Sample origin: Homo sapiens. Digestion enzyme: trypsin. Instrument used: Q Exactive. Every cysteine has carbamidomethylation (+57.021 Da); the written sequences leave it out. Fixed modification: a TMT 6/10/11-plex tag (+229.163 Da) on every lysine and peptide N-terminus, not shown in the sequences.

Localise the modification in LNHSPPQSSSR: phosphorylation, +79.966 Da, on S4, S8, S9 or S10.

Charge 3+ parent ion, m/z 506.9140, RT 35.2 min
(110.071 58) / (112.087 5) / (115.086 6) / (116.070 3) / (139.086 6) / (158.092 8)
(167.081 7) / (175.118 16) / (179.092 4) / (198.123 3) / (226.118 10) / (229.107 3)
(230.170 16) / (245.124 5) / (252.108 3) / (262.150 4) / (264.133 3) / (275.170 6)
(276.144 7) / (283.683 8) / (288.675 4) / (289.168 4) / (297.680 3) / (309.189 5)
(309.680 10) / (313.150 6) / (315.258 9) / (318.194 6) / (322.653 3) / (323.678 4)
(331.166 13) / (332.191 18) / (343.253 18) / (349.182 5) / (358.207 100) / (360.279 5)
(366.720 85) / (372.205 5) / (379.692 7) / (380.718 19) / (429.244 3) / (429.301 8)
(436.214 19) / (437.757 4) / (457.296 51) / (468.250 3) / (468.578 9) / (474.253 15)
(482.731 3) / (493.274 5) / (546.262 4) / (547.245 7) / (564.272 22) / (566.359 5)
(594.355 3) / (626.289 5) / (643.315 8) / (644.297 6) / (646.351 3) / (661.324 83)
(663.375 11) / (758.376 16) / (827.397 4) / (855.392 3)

Site: S4. Peptide: LNHS(+79.97)PPQSSSR. ion(s): y4 at 436.214, y5 at 564.272 and y6 at 661.324 | fits: S4 | does not fit: S8. Take y4 at 436.214, y5 at 564.272 and y6 at 661.324: this evidence fits S4 and not S9. It is S4, and not S10, that fits y4 at 436.214, y5 at 564.272 and y6 at 661.324.

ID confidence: confident
Fragment annotation: y1 175.118; y2 262.150; y3 349.182; y4 436.214; y5 564.272; y6 661.324; y6++ 331.166; y7 758.376; y7++ 379.692; b1 343.253; b2 457.296; b3 594.355; b3++ 297.680; y1-NH3 158.092; y2-NH3 245.124; y5-H2O 546.262; y5-NH3 547.245; y6-H2O 643.315; y6-NH3 644.297; y6-NH3++ 322.653; y8-H3PO4 827.397; y9-H3PO4++ 482.731; b3-H2O++ 288.675; b3-NH3++ 289.168; b4-H3PO4 663.375; b4-H3PO4++ 332.191; b5-H3PO4++ 380.718; b6-H3PO4++ 429.244; b7-H3PO4++ 493.274; a1 315.258; a2 429.301; a3 566.359; prec-H3PO4+++ 474.253; int. PQ-CO 198.123; int. PQ 226.118; int. NH 252.108; int. PQS 313.150; imm H 110.071; imm R-NH3 112.087; cleaved tag 230.170